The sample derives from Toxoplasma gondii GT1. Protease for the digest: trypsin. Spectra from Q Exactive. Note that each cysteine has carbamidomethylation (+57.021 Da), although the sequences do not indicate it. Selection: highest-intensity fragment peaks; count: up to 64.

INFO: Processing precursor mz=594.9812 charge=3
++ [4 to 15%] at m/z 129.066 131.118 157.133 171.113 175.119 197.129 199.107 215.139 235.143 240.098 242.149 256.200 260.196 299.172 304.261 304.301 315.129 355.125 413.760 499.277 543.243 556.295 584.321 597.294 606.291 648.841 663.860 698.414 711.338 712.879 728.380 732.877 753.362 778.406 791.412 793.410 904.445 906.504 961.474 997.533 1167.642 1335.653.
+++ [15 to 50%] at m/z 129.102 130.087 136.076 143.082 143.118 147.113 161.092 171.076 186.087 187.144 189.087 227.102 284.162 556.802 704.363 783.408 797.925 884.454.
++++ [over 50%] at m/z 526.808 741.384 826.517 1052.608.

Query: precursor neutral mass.
The value is 1781.922 Da, the product of (m/z − 1.00728) and 3.

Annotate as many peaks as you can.
y1 +K (147.113), y2 +L (260.196), y7 (826.517), y7(2+) (413.760), y9 +PE (1052.608), y9(2+) (526.808), y10 +D (1167.642), y10(2+) (584.321), y11(2+) +E (648.841), y12(2+) +Q (712.879), y13(2+) +G (741.384), y14(2+) +L (797.925), b2 +ST (189.087), y1-H2O (129.102), y1-NH3 (130.087), y12-NH3(2+) (704.363), y13-NH3(2+) (732.877), b2-H2O (171.076), b3-H2O (284.162), b14-H2O(2+) (753.362), a2 (161.092), int(LG-CO) (143.118), int(LG) (171.113), int(GQ) (186.087), int(TL-CO) (187.144), int(TL-H2O) (197.129), int(PE-CO) (199.107), int(TL) (215.139), int(PE) (227.102), int(LGQ) (299.172), int(GQE) (315.129)

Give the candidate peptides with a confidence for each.
STLGQEDPEPIREALK (prob. 99%)